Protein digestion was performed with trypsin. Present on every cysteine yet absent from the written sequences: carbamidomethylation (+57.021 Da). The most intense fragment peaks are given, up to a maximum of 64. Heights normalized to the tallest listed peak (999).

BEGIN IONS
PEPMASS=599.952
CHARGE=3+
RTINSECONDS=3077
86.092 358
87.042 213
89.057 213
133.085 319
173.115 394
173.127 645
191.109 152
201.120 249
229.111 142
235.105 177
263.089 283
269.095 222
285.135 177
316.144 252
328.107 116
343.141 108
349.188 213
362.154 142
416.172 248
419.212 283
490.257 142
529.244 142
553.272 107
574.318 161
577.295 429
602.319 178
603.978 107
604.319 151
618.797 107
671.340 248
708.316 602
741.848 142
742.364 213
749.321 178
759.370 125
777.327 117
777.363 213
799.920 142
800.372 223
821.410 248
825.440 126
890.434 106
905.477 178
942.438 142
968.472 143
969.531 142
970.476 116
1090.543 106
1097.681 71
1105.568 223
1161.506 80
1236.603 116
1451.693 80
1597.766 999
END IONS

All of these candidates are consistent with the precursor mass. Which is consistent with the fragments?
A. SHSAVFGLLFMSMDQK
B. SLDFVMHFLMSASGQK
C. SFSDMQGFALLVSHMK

B, sequence SLDFVMHFLMSASGQK. How many b and y ions match? 0 for A, 11 for B and 1 for C.

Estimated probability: 99%
Labelled peaks: 173.127 [a_2], 201.120 [b_2], 316.144 [b_3], 416.172 [int. MHF], 490.257 [y_5], 553.272 [y_10(2+)], 577.295 [y_6], 618.797 [y_11(2+)], 708.316 [y_7], 741.848 [y_13(2+)], 821.410 [y_8], 968.472 [y_9], 1090.543 [b_9], 1236.603 [y_11], 1597.766 [y_14]